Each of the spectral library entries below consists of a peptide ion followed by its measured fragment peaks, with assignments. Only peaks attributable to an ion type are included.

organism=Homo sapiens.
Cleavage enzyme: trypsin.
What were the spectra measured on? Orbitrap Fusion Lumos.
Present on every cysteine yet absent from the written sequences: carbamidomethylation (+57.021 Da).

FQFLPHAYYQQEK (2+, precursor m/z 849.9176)
- 120.081,30 Imm-F
- 235.120,15 int PH
- 258.145,7 y2-H2O
- 259.108,13 b2-NH3
- 276.136,100 b2
- 423.205,50 b3
- 533.760,10 y8²⁺
- 534.260,12 y8²⁺ isotope
- 695.344,13 y5
- 858.405,13 y6
- 929.439,21 y7
- 1163.548,76 y9
P(correct): 0.99

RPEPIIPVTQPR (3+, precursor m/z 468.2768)
- 254.163,10 b2
- 272.172,11 y2
- 349.206,13 y6²⁺
- 383.206,16 b3
- 501.283,35 y4
- 565.351,31 a5
- 593.344,100 b5
- 600.351,23 y5
- 678.430,26 a6
- 697.401,97 y6
- 706.427,45 b6
P(correct): 0.99

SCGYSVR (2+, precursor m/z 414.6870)
- 133.043,4 Imm-C(cam)
- 136.076,6 Imm-Y
- 158.093,4 y1-NH3
- 175.120,15 y1
- 220.076,8 a2
- 248.071,12 b2
- 257.163,4 y2-NH3
- 274.190,4 y2
- 290.116,2 int GYS-H2O
- 305.092,2 b3
- 308.125,4 int GYS
- 344.194,5 y3-NH3
- 361.222,19 y3
- 362.170,3 y6-H2O²⁺
- 371.172,5 y6²⁺
- 524.284,15 y4
- 564.284,2 y5-NH3
- 581.306,100 y5
- 741.339,7 y6
P(correct): 0.99

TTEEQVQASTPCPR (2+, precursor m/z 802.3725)
- 175.122,6 y1
- 185.093,13 b2-H2O
- 203.104,7 b2
- 272.173,8 y2
- 314.136,14 b3-H2O
- 332.147,8 b3
- 369.141,11 int EEQ-H2O
- 387.153,13 int EEQ
- 461.194,11 b4
- 529.258,45 y4
- 589.253,14 b5
- 630.306,29 y5
- 670.308,11 b6-H2O
- 717.338,48 y6
- 788.376,72 y7
- 898.430,10 y8-H2O
- 916.436,100 y8
- 1015.504,57 y9
- 1143.564,21 y10
- 1272.603,13 y11
- 1401.644,11 y12
P(correct): 0.99